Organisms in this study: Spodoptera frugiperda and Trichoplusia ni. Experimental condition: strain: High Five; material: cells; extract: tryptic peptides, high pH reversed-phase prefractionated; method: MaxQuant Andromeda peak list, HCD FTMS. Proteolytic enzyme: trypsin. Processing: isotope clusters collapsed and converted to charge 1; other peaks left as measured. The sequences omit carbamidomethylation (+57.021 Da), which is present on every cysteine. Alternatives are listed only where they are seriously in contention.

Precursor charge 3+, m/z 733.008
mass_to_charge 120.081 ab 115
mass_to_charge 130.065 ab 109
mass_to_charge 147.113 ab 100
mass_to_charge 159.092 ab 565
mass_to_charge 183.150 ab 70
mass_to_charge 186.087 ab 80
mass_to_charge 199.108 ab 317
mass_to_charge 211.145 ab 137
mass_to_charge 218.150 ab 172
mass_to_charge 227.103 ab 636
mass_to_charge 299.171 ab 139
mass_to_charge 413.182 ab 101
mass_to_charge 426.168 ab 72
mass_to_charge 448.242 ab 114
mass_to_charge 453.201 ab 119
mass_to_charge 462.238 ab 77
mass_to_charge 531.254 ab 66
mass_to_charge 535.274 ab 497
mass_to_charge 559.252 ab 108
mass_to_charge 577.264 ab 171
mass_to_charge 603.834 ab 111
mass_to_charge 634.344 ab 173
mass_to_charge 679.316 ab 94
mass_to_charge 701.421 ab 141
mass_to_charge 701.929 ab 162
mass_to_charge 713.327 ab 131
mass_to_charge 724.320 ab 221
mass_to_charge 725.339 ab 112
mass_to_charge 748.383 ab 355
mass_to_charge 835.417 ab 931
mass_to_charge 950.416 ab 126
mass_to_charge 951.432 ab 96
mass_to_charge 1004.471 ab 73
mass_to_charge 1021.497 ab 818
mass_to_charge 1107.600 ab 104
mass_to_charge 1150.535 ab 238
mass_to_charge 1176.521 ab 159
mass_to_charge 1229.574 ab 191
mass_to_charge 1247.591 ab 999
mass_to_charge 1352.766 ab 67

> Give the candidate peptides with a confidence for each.
#1 LGQYDFPEPEWSNVSTEAK | 0.99

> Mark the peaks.
ion	m/z
y1	147.113
y2	218.150
y4	448.242
y5	535.274
y6	634.344
y7	748.383
y8	835.417
y9	1021.497
y10	1150.535
y11	1247.591
b3	299.171
b4	462.238
b5	577.264
b6	724.320
b8	950.416
b10	1176.521
y9-NH3	1004.471
y11-H2O	1229.574
b5-H2O	559.252
int GQ	186.087
int PE-CO	199.108
int PE	227.103
int PEW	413.182
int YDF	426.168
int PEPE	453.201
int PEWSNV	713.327
F immonium	120.081
W immonium	159.092

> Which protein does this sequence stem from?
non-specific serine/threonine protein kinase (LOC113498486, A0A7E5W1Y6, Trichoplusia ni), residues 236 to 254.